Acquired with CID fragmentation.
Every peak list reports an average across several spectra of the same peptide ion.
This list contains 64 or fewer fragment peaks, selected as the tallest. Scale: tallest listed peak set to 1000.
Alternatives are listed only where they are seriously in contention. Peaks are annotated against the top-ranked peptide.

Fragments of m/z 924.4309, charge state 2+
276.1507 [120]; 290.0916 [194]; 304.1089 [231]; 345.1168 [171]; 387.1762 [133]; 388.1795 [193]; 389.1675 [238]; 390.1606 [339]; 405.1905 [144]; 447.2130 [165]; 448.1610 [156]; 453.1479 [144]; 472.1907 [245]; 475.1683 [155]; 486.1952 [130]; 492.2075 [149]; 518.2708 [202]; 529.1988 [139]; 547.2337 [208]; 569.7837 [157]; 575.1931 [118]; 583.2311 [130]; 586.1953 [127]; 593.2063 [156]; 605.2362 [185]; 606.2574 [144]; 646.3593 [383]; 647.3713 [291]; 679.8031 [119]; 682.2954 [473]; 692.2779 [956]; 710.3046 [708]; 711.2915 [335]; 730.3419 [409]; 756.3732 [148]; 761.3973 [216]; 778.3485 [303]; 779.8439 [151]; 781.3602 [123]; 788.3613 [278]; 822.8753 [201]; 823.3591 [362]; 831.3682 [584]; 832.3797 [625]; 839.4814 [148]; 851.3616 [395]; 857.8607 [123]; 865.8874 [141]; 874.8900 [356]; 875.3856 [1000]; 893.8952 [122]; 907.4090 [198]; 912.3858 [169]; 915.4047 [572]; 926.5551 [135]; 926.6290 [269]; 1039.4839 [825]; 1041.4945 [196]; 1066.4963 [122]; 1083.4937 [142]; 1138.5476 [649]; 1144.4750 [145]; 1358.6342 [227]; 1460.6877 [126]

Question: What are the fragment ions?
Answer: y(2) 276.15, y(3) 405.19, y(4) 518.27, y(5) 646.36, y(6) 761.40, y(8) 1039.48, y(9) 1138.55, y(9)++ 569.78, y(11) 1358.63, y(11)++ 679.80, y(12)++ 730.34, y(14)++ 831.37, y(15)++ 874.89, b(4) 389.17, b(6) 547.23, b(7) 710.30, b(15)++ 851.36, y(3)-H2O 387.18, y(3)-NH3 388.18, y(7)-NH3 907.41, y(14)-NH3++ 822.88, y(15)-H2O++ 865.89, b(5)-H2O 472.19, b(6)-H2O 529.20, b(7)-H2O 692.28, b(14)-NH3++ 778.35, a(7) 682.30, prec-H2O++ 915.40, internal SSD 290.09, internal SDT 304.11, y(5) 13C 647.37

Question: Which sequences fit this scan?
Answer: VSSDTGYVDYDKLEEK
Estimated confidence: confident

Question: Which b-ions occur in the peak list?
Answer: b4, b6, b7 and b15.

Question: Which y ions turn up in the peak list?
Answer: y2, y3, y4, y5, y6, y8, y9, y11, y12, y14 and y15.

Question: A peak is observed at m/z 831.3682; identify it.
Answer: m/z 831.3682 is due to y(14)++, that is, the last 14 residues (SDTGYVDYDKLEEK), charge 2+.